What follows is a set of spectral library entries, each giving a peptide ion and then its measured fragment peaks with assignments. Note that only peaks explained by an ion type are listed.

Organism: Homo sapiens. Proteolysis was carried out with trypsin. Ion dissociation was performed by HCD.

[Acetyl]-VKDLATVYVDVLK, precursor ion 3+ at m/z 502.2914
mz:114.090 int:8 a(1),
mz:129.101 int:15 y(1)-H2O,
mz:130.085 int:8 y(1)-NH3,
mz:136.075 int:78 immonium Y,
mz:147.112 int:24 y(1),
mz:173.127 int:16 internal TV-CO,
mz:201.122 int:10 internal TV,
mz:215.101 int:7 internal VD,
mz:229.118 int:4 internal DL,
mz:235.142 int:24 internal VY-CO,
mz:260.194 int:26 y(2),
mz:263.136 int:9 internal VY,
mz:270.180 int:5 b(2),
mz:314.171 int:14 internal VDV,
mz:326.686 int:6 b(6)-H2O^2,
mz:328.184 int:4 internal DVL,
mz:335.692 int:6 b(6)^2,
mz:359.262 int:12 y(3),
mz:367.196 int:4 b(3)-H2O,
mz:368.714 int:5 y(6)^2,
mz:378.163 int:32 internal YVD,
mz:385.206 int:19 b(3),
mz:401.203 int:4 internal DLAT,
mz:474.288 int:40 y(4),
mz:477.230 int:17 internal VYVD,
mz:498.295 int:9 b(4),
mz:541.336 int:5 a(5),
mz:569.327 int:14 b(5),
mz:573.355 int:54 y(5),
mz:652.362 int:24 b(6)-H2O,
mz:670.375 int:17 b(6),
mz:736.419 int:100 y(6),
mz:751.432 int:11 b(7)-H2O,
mz:769.455 int:4 b(7),
mz:835.488 int:19 y(7),
mz:936.551 int:5 y(8)
Certainty: confident, 99%

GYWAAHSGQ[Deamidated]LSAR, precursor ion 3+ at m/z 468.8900
mz:110.072 int:30 immonium H,
mz:136.076 int:80 immonium Y,
mz:159.092 int:55 immonium W,
mz:175.119 int:17 y(1),
mz:193.097 int:100 a(2),
mz:209.104 int:15 internal AH,
mz:221.092 int:4 b(2),
mz:225.099 int:5 internal HS,
mz:230.129 int:6 internal WA-CO,
mz:258.125 int:14 internal WA,
mz:280.140 int:7 internal AAH,
mz:296.134 int:4 internal AHS,
mz:333.190 int:15 y(3),
mz:407.173 int:4 b(3),
mz:419.712 int:25 y(8)-H2O^2,
mz:428.716 int:44 y(8)^2,
mz:446.274 int:17 y(4),
mz:455.229 int:6 y(9)-H2O^2,
mz:464.234 int:15 y(9)^2,
mz:490.749 int:5 y(10)-H2O^2,
mz:499.754 int:25 y(10)^2,
mz:584.281 int:9 y(11)-NH3^2,
mz:592.794 int:43 y(11)^2,
mz:632.337 int:22 y(6),
mz:719.369 int:77 y(7),
mz:856.425 int:19 y(8),
mz:927.470 int:14 y(9)
Certainty: probable, 90%

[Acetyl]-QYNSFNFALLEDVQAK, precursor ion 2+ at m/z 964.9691
mz:101.071 int:47 immonium Q,
mz:120.080 int:81 immonium F,
mz:129.102 int:54 y(1)-H2O,
mz:136.076 int:45 immonium Y,
mz:143.081 int:58 a(1),
mz:218.151 int:20 y(2),
mz:306.143 int:79 a(2),
mz:316.132 int:45 b(2)-H2O,
mz:317.115 int:35 b(2)-NH3,
mz:329.185 int:36 y(3)-NH3,
mz:334.138 int:73 b(2),
mz:346.210 int:52 y(3),
mz:431.161 int:34 b(3)-NH3,
mz:448.190 int:60 b(3),
mz:518.195 int:20 b(4)-NH3,
mz:535.225 int:51 b(4),
mz:560.314 int:58 y(5),
mz:689.347 int:77 y(6),
mz:802.428 int:86 y(7),
mz:955.982 int:19 parent-H2O^2,
mz:986.552 int:100 y(9),
mz:1133.625 int:82 y(10)
Certainty: confident, 99%